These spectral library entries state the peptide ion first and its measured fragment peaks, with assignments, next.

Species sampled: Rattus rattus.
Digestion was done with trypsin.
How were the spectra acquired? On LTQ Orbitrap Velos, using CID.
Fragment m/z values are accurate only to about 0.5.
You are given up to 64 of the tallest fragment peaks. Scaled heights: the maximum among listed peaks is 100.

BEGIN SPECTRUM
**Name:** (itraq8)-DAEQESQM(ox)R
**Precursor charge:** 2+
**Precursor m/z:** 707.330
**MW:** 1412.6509
# peak_mz,Height,label
1110.0,2,
1109.1,2,
1046.1,2,
1045.1,4,
995.1,3,
994.1,4,
931.1,3,
930.1,6,
878.1,1,
877.1,4,
859.1,1,
794.2,1,
748.2,1,
730.2,2,
675.5,100,
674.9,8,
672.3,1,
671.2,2,
667.1,4,
666.2,3,y5
632.7,1,
621.3,1,b3 isotope
620.4,3,b3
593.4,1,
577.4,1,
537.4,1,
520.4,2,
502.4,1,
491.4,1,
473.4,3,b2-H2O
421.4,1,b1 isotope
420.4,10,b1
375.5,1,
END SPECTRUM
Confidence in the match: 0.99

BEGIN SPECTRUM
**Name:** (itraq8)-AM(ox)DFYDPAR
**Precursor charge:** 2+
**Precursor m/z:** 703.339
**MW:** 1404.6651
# peak_mz,Height,label
1102.5,4,
1101.5,6,
1064.5,20,b6 isotope
1063.5,48,b6
1062.6,4,
1045.6,1,b6-H2O
1038.6,5,
1037.6,8,
1030.5,2,y8
1000.5,11,
999.5,36,
998.5,3,
967.6,2,
966.4,5,
948.3,3,
915.3,5,
901.6,2,
884.6,2,y7 isotope
883.5,3,y7
874.8,2,
858.7,2,
848.2,2,
785.6,2,
769.4,5,y6 isotope
768.4,16,y6
761.5,3,
748.5,2,
747.9,3,
679.2,5,
678.5,6,
675.4,2,
674.3,3,
672.4,3,
671.6,100,
668.4,2,
667.5,3,
663.1,2,
662.5,2,
650.5,3,
649.7,3,
648.4,2,
646.2,3,
639.4,3,b3 isotope
638.4,11,b3
637.4,2,
636.7,2,
621.4,2,
620.4,2,
600.2,2,
588.4,2,
582.4,2,
575.4,2,
574.4,10,
573.3,2,
550.0,1,
523.3,2,b2
491.6,1,
459.3,2,
451.4,2,
376.3,6,b1
344.3,7,
343.3,61,y3
326.3,3,
325.3,3,y3-H2O
END SPECTRUM
Confidence in the match: 0.99

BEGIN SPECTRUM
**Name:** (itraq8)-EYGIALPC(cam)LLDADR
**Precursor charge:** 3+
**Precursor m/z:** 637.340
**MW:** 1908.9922
# peak_mz,Height,label
1073.7,2,y9 isotope
1072.6,4,y9
1011.5,3,
961.5,2,
960.5,34,y8 isotope
959.5,100,y8
952.6,23,b6 isotope
951.6,64,b6
950.6,3,
942.5,3,
941.6,6,
868.8,5,
862.5,3,y7
839.5,17,b5 isotope
838.5,62,b5
825.2,2,
811.1,9,b12++
775.8,4,
768.6,5,b4 isotope
767.6,19,b4
718.5,10,
717.9,15,b10++
702.4,3,y6
695.7,2,
662.0,5,
661.3,7,
655.4,3,b3 isotope
654.4,12,b3
647.6,2,
609.4,5,
606.2,2,
604.9,4,b8++
601.3,5,
599.4,3,
597.6,3,
594.0,3,
592.4,3,
591.3,2,
590.4,3,y5 isotope
589.3,12,y5
587.9,6,
564.5,3,
538.5,2,
536.9,15,y9++
523.3,2,
522.3,13,
506.5,2,
490.4,2,
484.3,3,
480.4,82,y8++
477.2,4,y4 isotope
476.3,45,y4
471.4,5,
451.4,10,
450.3,2,
419.9,31,b5++
384.4,11,b4++
371.3,3,
361.3,4,y3
290.2,3,y2
280.2,2,
258.1,3,
219.3,2,
201.2,3,
END SPECTRUM
Confidence in the match: 0.99